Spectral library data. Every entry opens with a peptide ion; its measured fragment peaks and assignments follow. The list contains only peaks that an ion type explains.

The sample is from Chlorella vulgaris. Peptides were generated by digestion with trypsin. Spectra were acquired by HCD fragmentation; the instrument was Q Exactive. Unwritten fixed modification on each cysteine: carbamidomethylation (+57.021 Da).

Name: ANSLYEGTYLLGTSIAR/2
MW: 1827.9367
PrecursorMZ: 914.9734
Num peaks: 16
112.087 10 Imm-R-17
136.076 100 Imm-Y
158.093 18 a2
175.119 55 y1
186.087 23 b2
246.155 11 y2
255.109 65 b3-18
273.118 49 b3
368.191 19 b4-18
604.335 64 y6
717.421 24 y7
830.506 20 y8
993.559 20 y9
1151.624 70 y11
1280.667 47 y12
1443.724 68 y13
Probability: 99%

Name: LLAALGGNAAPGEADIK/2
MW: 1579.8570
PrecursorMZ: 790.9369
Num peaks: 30
102.055 6 Imm-E
129.102 31 y1-18
130.086 12 y1-17
147.113 18 y1
199.180 44 a2
226.119 4 int. APG
227.175 60 b2
256.165 46 int. LAA
257.125 4 int. NAA
260.197 14 y2
284.124 11 int. PGE
298.212 70 b3
341.254 22 a4
355.161 11 int. APGE
369.249 42 b4
375.224 7 y3
446.259 16 y4
470.188 45 int. PGEAD
484.250 8 y10-18^2
583.272 7 int. PGEADI
711.362 9 y7-18
729.378 100 y7
800.413 33 y8
871.447 14 y9
985.487 7 y10
1082.505 7 y12-17
1099.536 55 y12
1212.623 16 y13
1213.628 17 y13 iso1
1283.648 3 y14
Probability: 99%